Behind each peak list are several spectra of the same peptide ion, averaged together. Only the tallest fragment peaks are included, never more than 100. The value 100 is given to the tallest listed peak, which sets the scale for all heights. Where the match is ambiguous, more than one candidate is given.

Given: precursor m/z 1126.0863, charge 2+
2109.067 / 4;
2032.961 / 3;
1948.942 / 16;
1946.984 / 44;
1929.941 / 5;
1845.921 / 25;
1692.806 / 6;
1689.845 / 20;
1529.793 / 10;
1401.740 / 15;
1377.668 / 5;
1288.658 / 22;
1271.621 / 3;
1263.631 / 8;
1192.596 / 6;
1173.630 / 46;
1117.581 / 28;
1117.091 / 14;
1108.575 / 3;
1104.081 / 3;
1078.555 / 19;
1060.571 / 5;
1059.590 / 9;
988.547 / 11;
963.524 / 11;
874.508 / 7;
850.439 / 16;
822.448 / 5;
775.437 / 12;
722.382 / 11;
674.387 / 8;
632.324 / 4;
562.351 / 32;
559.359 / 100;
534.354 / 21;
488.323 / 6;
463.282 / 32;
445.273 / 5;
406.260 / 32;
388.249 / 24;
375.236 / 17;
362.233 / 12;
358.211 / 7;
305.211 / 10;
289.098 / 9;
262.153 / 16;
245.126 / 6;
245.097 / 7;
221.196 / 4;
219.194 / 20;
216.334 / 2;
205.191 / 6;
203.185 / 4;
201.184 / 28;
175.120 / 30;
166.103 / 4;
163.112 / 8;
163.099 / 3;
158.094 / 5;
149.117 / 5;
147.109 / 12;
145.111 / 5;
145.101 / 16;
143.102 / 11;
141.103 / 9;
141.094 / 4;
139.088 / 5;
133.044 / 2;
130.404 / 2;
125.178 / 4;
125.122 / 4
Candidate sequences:
* [iTRAQ8plex]-TGVC[Carbamidomethyl]QLDNANVTDAILSR, 99%
PTMs: an iTRAQ 8-plex tag on the N-terminus and carbamidomethylation on C4 | Monoisotopic mass: 2250.1581 Da | Explained intensity: 69%
Peaks accounted for: 559.359 is y5 | 1173.630 is y11 | 463.282 is b2 | 562.351 is b3 | 406.260 is b1 | 175.120 is y1 | 1117.581 is precursor-NH3 2+ | 1845.921 is y17 | 1288.658 is y12 | 534.354 is a3 | 1689.845 is y15 | 1078.555 is b7 | 375.236 is y3 | 850.439 is b5 | 262.153 is y2 | 1401.740 is y13 | 1117.091 is precursor-H2O 2+ | 775.437 is y7 | 963.524 is b6 | 722.382 is b4 | 988.547 is y9 | 305.211 is cleaved tag | 1529.793 is y14 | 289.098 is int C[Carbamidomethyl]Q | 1059.590 is y10 | 674.387 is y6 | 1263.631 is b9 | 358.211 is y3-NH3 | 874.508 is y8 | 245.126 is y2-NH3 | 488.323 is y4 | 1692.806 is b13 | 1192.596 is b8 | 1377.668 is b10 | 445.273 is b2-H2O | 822.448 is a5 | 158.094 is y1-NH3 | 1271.621 is y12-NH3 | 133.044 is imm(C(cam))

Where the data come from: Taxon: Escherichia coli. Precursors were fragmented using HCD.